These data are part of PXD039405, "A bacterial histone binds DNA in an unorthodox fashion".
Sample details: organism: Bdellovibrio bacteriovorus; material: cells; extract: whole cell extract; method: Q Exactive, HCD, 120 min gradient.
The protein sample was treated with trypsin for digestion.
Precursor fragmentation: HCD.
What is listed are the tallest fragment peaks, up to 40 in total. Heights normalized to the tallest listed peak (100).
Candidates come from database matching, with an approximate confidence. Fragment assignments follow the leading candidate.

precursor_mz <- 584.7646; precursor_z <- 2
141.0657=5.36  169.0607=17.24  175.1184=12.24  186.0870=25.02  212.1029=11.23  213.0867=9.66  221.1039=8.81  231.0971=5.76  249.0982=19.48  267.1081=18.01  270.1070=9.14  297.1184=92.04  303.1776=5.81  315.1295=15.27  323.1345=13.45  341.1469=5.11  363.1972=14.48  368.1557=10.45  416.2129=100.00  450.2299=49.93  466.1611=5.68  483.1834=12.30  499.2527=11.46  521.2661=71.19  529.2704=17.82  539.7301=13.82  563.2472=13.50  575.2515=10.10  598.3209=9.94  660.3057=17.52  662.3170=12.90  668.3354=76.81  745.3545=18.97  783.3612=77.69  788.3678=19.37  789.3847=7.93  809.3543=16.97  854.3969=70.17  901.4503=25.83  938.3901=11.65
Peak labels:
- y1, 175.1184
- y3, 363.1972
- y4, 450.2299
- y5, 521.2661
- y6, 668.3354
- y7, 783.3612
- y8, 854.3969
- b3, 315.1295
- b2-H2O, 169.0607
- b3-H2O, 297.1184
- b4-H2O, 368.1557
- b5-H2O, 483.1834
- int(GQ), 186.0870
Interpretation: EGQADFASTSR
Match probability: 0.99
Modified residues: none | Monoisotopic mass: 1167.5156 Da | Precursor mass error: -0.8 ppm | Explained intensity: 56% | Cleavages seen: 7 of 10 | Order taken from the database: E1-Q3, T9-S10